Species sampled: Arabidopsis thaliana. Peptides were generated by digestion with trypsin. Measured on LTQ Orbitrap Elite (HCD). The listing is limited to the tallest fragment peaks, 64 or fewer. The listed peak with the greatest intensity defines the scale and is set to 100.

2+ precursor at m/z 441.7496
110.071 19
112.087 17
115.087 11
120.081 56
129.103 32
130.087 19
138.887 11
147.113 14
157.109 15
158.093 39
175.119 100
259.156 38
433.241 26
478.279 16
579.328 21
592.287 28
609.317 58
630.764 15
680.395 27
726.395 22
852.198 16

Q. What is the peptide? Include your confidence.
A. RFTFGVR (99%)

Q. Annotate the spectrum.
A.
y1 +R 175.119
y4 +FGV 478.279
y5 +T 579.328
y6 +F 726.395
b5 609.317
y1-H2O 157.109
y1-NH3 158.093
b5-NH3 592.287
precursor-NH3(2+) 433.241
imm. R-NH3 112.087
imm. F 120.081